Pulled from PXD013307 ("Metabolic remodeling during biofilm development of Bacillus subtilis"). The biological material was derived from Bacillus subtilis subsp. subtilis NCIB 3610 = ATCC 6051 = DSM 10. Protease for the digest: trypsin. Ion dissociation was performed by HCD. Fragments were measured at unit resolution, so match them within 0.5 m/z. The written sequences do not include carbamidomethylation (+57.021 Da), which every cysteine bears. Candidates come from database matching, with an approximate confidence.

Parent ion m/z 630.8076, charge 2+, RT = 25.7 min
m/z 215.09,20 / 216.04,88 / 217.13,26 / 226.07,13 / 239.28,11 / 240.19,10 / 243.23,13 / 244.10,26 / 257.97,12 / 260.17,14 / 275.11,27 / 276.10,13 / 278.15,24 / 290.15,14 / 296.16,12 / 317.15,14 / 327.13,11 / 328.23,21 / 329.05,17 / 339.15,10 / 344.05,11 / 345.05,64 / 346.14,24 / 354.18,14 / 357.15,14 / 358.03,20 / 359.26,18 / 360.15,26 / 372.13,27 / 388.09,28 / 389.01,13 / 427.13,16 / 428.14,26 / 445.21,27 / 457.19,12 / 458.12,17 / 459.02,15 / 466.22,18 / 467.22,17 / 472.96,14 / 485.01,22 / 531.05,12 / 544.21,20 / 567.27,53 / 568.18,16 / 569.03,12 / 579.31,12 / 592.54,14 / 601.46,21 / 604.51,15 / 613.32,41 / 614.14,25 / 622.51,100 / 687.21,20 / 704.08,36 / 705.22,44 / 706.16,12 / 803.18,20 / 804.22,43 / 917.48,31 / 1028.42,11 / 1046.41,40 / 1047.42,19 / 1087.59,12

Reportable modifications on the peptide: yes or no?
Nope.

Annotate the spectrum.
- y2, 278.15
- y4, 466.22
- y5, 567.27
- y6, 704.08
- y7, 803.18
- b2, 216.04
- b3, 345.05
- b4, 458.12
- y2-18, 260.17
- y6-17, 687.21
- y9-17, 1028.42
- b3-18, 327.13
- a3, 317.15
- y5 iso1, 568.18

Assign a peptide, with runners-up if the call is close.
SQELVHTGMMK - confident, 99%

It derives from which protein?
Polyketide synthase PksM (pksM, P40872), residues 143 to 153.

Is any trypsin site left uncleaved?
No site was missed.